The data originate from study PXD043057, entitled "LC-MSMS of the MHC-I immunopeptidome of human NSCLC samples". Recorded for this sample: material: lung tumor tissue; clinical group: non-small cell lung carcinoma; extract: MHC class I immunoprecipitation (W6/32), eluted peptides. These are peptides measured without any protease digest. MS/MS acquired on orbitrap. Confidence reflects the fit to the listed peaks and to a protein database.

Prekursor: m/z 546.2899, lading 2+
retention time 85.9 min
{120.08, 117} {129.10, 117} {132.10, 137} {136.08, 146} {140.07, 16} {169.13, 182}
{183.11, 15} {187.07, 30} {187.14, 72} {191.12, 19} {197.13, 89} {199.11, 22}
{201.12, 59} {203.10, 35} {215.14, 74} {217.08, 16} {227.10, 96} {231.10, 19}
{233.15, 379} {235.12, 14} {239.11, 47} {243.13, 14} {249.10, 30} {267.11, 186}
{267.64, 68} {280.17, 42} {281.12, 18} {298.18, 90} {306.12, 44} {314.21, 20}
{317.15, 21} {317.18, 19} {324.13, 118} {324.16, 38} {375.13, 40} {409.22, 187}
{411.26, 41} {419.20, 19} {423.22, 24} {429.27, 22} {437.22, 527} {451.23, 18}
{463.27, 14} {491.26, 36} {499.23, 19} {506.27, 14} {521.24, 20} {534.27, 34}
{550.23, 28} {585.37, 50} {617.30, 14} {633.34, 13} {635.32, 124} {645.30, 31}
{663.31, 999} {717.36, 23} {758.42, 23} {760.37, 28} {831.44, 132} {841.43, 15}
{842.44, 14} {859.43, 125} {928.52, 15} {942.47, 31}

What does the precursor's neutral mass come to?
A neutral mass of 1090.565 Da follows from (m/z − 1.00728) × 2.

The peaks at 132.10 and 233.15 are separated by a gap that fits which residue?
Measured gap 101.05 versus residue mass 101.05: a match to threonine (T).

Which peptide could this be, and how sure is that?
* HEGLPEPVTL (99%)

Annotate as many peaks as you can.
132.10: y(1); 169.13: internal PV-CO; 183.11: internal VT-H2O; 187.07: internal EG; 197.13: internal PV; 199.11: internal PE-CO; 201.12: internal VT; 215.14: y(2)-H2O; 227.10: internal PE; 233.15: y(2); 239.11: a(2); 249.10: b(2)-H2O; 267.11: b(2); 267.64: b(5) 2+; 280.17: internal PVT-H2O; 298.18: internal PVT; 306.12: b(3)-H2O; 314.21: y(3)-H2O; 324.13: b(3); 324.16: internal PEP; 409.22: a(4); 411.26: y(4)-H2O; 419.20: b(4)-H2O; 423.22: internal PEPV; 429.27: y(4); 437.22: b(4); 506.27: a(5); 534.27: b(5); 635.32: a(6); 645.30: b(6)-H2O; 663.31: b(6); 760.37: b(7); 831.44: a(8); 841.43: b(8)-H2O; 859.43: b(8); 942.47: b(9)-H2O